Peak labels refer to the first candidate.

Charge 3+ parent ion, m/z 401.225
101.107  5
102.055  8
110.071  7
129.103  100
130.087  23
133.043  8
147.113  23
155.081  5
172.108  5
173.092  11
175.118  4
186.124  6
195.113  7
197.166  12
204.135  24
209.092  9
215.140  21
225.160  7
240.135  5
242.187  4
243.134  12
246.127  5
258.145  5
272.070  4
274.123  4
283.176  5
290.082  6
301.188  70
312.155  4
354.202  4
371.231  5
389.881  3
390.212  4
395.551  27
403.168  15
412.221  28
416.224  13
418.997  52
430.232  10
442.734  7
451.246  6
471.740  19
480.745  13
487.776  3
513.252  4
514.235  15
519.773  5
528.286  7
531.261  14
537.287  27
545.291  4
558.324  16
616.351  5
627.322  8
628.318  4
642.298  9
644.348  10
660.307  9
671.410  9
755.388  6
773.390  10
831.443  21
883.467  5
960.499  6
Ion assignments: y1 +K at 147.113 | y2 +G at 204.135 | y3 +P at 301.188 | y4 +E at 430.232 | y5 +K at 558.324 | y6 +L at 671.410 | y7 +C[Carbamidomethyl] at 831.443 | y7²⁺ at 416.224 | y8²⁺ +E at 480.745 | y9²⁺ +L at 537.287 | b2 +KL at 242.187 | b3 +E at 371.231 | b4 +C[Carbamidomethyl] at 531.261 | b5 +L at 644.348 | b7²⁺ +KE at 451.246 | b9²⁺ +PG at 528.286 | y1-H2O at 129.103 | y1-NH3 at 130.087 | y2-H2O at 186.124 | y3-H2O at 283.176 | y4-H2O at 412.221 | y8-H2O²⁺ at 471.740 | b2-NH3 at 225.160 | b3-NH3 at 354.202 | b4-H2O at 513.252 | b4-NH3 at 514.235 | b5-NH3 at 627.322 | b7-H2O at 883.467 | b7-NH3²⁺ at 442.734 | b9-NH3²⁺ at 519.773 | a1 at 101.107 | a5 at 616.351 | parent-NH3³⁺ at 395.551 | internal PG at 155.081 | internal LE-CO at 215.140 | internal KE-H2O at 240.135 | internal LE at 243.134 | internal C[Carbamidomethyl]L-CO at 246.127 | internal KE at 258.145 | internal EC[Carbamidomethyl]-H2O at 272.070 | internal C[Carbamidomethyl]L at 274.123 | internal EC[Carbamidomethyl] at 290.082 | internal LEC[Carbamidomethyl] at 403.168 | Imm-E at 102.055 | Imm-C(cam) at 133.043
Call: KLEC[Carbamidomethyl]LKEPGK - 99%
Monoisotopic mass: 1200.6536 Da | Matched intensity: 79% | Backbone bonds with an ion: 9 of 9 | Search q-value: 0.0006 | Source protein: Calcium-binding tyrosine phosphorylation-regulated protein (CABYR, O75952) | Position in protein: 79-88 | Taxon: Homo sapiens | Observed mass: 1200.653 Da

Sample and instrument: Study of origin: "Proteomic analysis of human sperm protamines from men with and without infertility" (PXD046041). Sample source (organism): Homo sapiens. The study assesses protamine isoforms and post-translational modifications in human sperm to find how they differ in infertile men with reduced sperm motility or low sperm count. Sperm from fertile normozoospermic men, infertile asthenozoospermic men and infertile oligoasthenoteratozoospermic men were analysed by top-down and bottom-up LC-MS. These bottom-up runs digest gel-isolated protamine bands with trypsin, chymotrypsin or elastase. Conditions of this sample: material: sperm; extract: acid-extracted protamines, gel bands of protamine 1 and 2. Cleavage enzyme: trypsin. Spectra from Orbitrap Fusion Lumos.